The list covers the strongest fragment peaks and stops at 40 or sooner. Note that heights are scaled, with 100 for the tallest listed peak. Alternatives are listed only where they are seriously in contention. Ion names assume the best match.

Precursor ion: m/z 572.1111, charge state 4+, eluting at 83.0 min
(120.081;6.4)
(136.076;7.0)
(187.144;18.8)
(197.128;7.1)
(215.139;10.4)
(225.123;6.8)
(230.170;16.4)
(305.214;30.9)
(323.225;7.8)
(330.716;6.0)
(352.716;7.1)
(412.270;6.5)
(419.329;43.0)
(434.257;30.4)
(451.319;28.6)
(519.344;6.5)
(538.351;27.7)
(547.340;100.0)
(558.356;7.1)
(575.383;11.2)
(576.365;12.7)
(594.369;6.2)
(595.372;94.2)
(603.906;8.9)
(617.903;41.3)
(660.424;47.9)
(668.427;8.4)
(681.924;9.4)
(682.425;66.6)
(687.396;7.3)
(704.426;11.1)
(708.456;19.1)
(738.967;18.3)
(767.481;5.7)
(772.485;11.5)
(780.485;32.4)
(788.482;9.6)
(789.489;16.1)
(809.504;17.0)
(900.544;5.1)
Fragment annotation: 451.319 = y1 +K(+304.21), 538.351 = y2 +S, 595.372 = y3 +G, 708.456 = y4 +I, 809.504 = y5 +T, 434.257 = b1 +(+304.21)-E, 547.340 = b2 +L, 660.424 = b3 +I, 788.482 = b4 +Q, 682.425 = b6(2+) +K(+304.21)E(+14.02), 738.967 = b7(2+) +L, 789.489 = b8(2+) +T, 780.485 = b8-18(2+), 519.344 = a2, 187.144 = internal-LT-28, 197.128 = internal-LT-18, 215.139 = internal-LT, 558.356 = internal-K(+304.21)E(+14.02)-18, 576.365 = internal-K(+304.21)E(+14.02), 704.426 = internal-QK(+304.21)E(+14.02), 305.214 = intact tag
ID: (+304.21)-ELIQK(+304.21)E(+14.02)LTIGSK(+304.21) - 90%
Modified residues: a TMTpro tag on the N-terminus, a TMTpro tag on K5, methylation on E6 and a TMTpro tag on K12
Elemental formula: C85[13C]21H184N18[15N]6O29
Mass error: -1.5 ppm
Explained intensity: 73%
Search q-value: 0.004
Source protein: Protein S100-A6 (S100A6, P06703)
Taxon: Homo sapiens
Neutral mass: 2284.415 Da
Stretches of unproven order: K5-E6

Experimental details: The sample was prepared from Homo sapiens. Peptides were generated by digestion with trypsin. Instrument: Orbitrap Exploris 480 (fragmentation by HCD).